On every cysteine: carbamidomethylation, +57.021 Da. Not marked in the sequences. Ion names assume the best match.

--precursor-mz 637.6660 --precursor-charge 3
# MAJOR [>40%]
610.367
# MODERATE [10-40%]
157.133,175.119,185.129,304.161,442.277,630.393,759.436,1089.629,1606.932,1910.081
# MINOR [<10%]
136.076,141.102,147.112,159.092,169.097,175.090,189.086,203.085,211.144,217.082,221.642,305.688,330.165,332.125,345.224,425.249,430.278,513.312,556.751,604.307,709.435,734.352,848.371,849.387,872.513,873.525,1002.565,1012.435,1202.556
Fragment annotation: 175.119 is y1 +R, 345.224 is y3 +VA, 442.277 is y4 +P, 221.642 is y4(2+), 513.312 is y5 +A, 610.367 is y6 +P, 305.688 is y6(2+), 709.435 is y7 +V, 203.085 is b2 +MA, 332.125 is b3 +E, 1202.556 is b10, 425.249 is y4-NH3, 175.090 is a2, 141.102 is PA-CO internal, 169.097 is PA internal, 159.092 is imm W
Top candidate: MAEGEKWQELVPAPVAR - secure
Chemical formula: C85H135N23O25S
Calculated monoisotopic mass: 1909.9720 Da
Mass error: +2.2 ppm
Source protein: Nicotinamide-nucleotide adenylyltransferase (NVIE_013200, A0A060HJV3)
Protein's organism: Nitrososphaera viennensis

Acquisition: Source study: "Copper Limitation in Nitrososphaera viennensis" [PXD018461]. Organism of origin: Nitrososphaera viennensis EN76. The study examines how the soil ammonia-oxidizing archaeon Nitrososphaera viennensis responds to copper limitation induced by the chelator TETA. Transcriptomics compared copper-limited and copper-replete cultures. Proteomics covered only two copper-limited cultures harvested on day 13, with no control proteomes. Sample details: strain: EN76; material: cells; treatment: copper limitation (TETA chelator); time: 13 days; extract: TRIzol protein extract. The protease used was trypsin. Instrument for these spectra: Q Exactive Plus. The peak lists were processed by MaxQuant, which moves fragments of known charge to their 1+ m/z.